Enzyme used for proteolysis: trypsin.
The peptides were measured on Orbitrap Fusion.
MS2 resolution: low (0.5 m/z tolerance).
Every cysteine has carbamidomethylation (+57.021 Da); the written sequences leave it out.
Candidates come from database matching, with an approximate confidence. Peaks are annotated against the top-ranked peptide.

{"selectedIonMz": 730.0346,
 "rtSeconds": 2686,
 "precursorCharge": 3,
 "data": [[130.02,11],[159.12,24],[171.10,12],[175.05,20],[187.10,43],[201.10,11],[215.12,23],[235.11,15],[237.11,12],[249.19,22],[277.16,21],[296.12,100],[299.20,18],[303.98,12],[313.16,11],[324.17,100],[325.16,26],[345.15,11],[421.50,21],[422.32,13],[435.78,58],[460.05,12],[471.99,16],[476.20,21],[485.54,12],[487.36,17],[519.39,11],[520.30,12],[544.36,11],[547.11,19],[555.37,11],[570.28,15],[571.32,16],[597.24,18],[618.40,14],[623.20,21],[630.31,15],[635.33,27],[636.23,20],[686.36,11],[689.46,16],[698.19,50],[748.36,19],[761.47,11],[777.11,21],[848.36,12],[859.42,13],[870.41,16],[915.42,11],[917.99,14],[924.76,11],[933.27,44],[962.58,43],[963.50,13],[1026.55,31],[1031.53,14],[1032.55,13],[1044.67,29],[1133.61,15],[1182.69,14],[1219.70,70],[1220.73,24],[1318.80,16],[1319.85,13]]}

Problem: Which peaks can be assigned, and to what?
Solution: 159.12 = immonium W; 175.05 = y1; 296.12 = a2; 324.17 = b2; 435.78 = b7^2; 476.20 = y4; 485.54 = b8^2; 555.37 = b10-H2O^2; 686.36 = y6-H2O; 761.47 = y7; 777.11 = y15^2; 848.36 = y8; 870.41 = b7; 933.27 = y18^2; 962.58 = y9; 963.50 = y9 13C; 1219.70 = y12; 1220.73 = y12 13C; 1318.80 = y13; 1319.85 = y13 13C

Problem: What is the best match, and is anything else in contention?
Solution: HWPQSPHVSAVNSGVESLTR 99%

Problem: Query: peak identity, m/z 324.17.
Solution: The m/z 324.17 peak is b2, meaning the first 2 residues (HW), charge 1+.